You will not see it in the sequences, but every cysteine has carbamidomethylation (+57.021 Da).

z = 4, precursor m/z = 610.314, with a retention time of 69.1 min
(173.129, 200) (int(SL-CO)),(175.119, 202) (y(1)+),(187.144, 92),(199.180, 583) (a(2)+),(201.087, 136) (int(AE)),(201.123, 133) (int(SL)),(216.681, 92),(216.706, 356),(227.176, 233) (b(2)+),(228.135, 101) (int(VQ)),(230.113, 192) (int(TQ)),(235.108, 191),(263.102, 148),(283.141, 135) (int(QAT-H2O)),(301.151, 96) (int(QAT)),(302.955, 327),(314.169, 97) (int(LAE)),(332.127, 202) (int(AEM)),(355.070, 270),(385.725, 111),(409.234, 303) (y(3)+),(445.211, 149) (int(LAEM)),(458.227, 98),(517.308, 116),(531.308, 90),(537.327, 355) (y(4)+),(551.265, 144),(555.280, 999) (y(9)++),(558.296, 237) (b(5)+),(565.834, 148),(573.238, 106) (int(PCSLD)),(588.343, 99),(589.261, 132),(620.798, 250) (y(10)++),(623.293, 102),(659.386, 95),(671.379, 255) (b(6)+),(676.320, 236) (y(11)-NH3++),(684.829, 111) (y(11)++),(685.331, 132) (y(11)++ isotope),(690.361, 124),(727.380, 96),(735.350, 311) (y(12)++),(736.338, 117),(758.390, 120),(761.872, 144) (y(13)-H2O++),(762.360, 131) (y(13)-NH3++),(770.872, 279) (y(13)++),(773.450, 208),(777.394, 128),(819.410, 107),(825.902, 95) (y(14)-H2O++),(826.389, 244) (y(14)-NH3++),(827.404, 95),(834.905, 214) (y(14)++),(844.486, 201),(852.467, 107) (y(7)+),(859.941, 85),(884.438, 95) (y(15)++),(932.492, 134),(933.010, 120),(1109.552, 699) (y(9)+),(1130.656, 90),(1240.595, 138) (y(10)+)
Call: LLAEMLVQATQMPCSLDKPHR [99%]
Modified residues: only the fixed ones
Elemental formula: C104H176N30O31S3
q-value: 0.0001
Protein match: DNA-directed RNA polymerase, mitochondrial (POLRMT, O00411)
Residues: 578-598
Residues the ladder does not order: A3-M5, P13-C14, S15-D17, P19-H20
Another precursor seems to contribute: LITIEINPDCAAITQR (3+, m/z 609.99): y(4)+ 517.31, y(5)+ 588.34, y(6)+ 659.39, y(7)+ 819.41

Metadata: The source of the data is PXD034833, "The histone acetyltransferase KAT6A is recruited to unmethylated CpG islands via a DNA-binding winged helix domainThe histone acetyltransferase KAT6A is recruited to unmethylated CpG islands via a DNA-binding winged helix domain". The sample originates from Homo sapiens. Sample conditions: strain: HEK293; material: cells; extract: FLAG immunoprecipitation. Proteolysis was carried out with trypsin. Instrument used: Q Exactive HF. Fragmentation used: HCD.